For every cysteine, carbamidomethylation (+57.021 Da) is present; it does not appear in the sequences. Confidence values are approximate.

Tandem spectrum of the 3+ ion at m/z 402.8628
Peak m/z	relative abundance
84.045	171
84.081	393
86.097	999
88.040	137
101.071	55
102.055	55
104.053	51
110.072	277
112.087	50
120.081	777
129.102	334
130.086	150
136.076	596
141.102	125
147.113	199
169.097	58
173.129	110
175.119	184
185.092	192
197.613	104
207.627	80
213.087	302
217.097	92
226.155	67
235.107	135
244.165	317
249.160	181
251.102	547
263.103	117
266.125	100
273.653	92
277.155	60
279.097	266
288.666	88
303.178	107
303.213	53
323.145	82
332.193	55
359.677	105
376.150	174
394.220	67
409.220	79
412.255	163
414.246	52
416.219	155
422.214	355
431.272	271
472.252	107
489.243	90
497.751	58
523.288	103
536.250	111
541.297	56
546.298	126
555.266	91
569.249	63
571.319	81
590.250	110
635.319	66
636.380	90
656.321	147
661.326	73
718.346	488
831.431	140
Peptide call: PDYLGDDQRK
Posterior probability: 0.99
Other contenders: none
Matched intensity: 59%; Cleavages seen: 9 of 9; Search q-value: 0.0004; Measured neutral mass: 1205.567 Da; Order taken from the database: none
Marked peaks:
* 84.05 = imm. Q-NH3
* 84.08 = imm. K-NH3
* 86.10 = imm. L/I
* 88.04 = imm. D
* 101.07 = imm. Q
* 112.09 = imm. R-NH3
* 129.10 = y1-H2O
* 130.09 = y1-NH3
* 136.08 = imm. Y
* 147.11 = y1
* 185.09 = a2
* 207.63 = y3-NH3²⁺
* 213.09 = b2
* 249.16 = YL-CO internal
* 251.10 = DY-CO internal
* 273.65 = y4²⁺
* 277.16 = YL internal
* 279.10 = DY internal
* 303.21 = y2
* 359.68 = y6²⁺
* 376.15 = b3
* 414.25 = y3-NH3
* 416.22 = y7²⁺
* 431.27 = y3
* 497.75 = y8²⁺
* 546.30 = y4
* 555.27 = y9²⁺
* 661.33 = y5
* 718.35 = y6
* 831.43 = y7

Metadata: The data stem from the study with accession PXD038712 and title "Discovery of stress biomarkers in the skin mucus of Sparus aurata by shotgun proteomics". The origin of the sample is Sparus aurata. Recorded for this sample: material: skin mucus; treatment: hypoxia. Protease used: trypsin. Mass spectrometer: Q Exactive.